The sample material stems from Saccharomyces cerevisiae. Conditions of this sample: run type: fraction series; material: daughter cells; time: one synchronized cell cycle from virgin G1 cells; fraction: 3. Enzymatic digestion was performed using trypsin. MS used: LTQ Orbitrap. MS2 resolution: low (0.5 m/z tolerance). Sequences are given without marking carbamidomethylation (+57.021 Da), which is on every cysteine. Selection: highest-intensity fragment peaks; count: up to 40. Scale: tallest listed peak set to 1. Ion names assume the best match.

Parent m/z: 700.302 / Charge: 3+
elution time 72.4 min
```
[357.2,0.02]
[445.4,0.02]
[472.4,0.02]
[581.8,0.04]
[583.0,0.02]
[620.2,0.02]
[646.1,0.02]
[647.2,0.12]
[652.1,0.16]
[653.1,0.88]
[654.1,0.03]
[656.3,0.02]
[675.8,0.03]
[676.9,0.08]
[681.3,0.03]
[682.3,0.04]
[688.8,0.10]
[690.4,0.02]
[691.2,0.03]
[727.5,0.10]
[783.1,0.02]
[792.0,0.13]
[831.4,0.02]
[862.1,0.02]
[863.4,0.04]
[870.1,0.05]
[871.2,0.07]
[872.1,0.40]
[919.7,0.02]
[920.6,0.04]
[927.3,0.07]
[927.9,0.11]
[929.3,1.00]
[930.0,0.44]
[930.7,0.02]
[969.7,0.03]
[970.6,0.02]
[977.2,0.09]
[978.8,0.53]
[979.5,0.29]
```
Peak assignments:
* 727.5 = y11^2+
* 792.0 = y12^2+
* 872.1 = y13^2+
* 581.8 = y13^3+
* 929.3 = y14^2+
* 978.8 = y15^2+
* 653.1 = y15^3+
* 676.9 = y16^3+
* 357.2 = b4
* 647.2 = y10^2+ or y15-H2O^3+
Sequence: AAVDCECEFQNLEHNEK[Label:13C(6)]
Match confidence: 99%
Mods: a heavy SILAC label on K17 | Chemical formula: C79[13C]6H129N25O33S2 | Calculated monoisotopic mass: 2097.8827 Da | Bonds covered: 6 of 16 | Protein: Uncharacterized protein YPR148C (YPR148C, Q06523) | Species: Saccharomyces cerevisiae